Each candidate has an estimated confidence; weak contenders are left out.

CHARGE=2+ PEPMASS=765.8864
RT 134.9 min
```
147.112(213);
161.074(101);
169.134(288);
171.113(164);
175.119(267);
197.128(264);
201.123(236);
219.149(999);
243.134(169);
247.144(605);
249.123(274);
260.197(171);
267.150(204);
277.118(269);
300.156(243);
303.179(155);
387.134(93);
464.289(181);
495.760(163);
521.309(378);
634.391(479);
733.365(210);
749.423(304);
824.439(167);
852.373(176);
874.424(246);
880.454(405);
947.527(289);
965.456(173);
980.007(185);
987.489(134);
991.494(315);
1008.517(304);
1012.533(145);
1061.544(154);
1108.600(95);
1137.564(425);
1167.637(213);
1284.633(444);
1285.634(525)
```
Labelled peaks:
147.112: y1 +K
260.197: y2 +L
464.289: y4 +GF
521.309: y5 +G
634.391: y6 +L
749.423: y7 +D
880.454: y8 +M
1008.517: y9 +Q
1137.564: y10 +E
1284.633: y11 +F
247.144: b2 +VF
991.494: y9-NH3
495.760: y9-H2O++
219.149: a2
171.113: int. LG
249.123: int. FE-CO
277.118: int. FE
1285.634: y11 M+1
Sequences that fit:
  VFFEQMDLGGFLK: 0.99
Mods: none; Calculated monoisotopic mass: 1529.7588 Da; Bonds covered: 10 of 12; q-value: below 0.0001; From protein: Exonuclease (B9G79_03680, A0A1Z3ND36); Organism: Bdellovibrio bacteriovorus; Neutral mass: 1529.758 Da; Residues whose order the peaks leave open: V1-F2, G10-F11

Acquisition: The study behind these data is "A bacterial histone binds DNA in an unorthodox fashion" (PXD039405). Peptides were produced with trypsin as the protease. Fragmentation by HCD.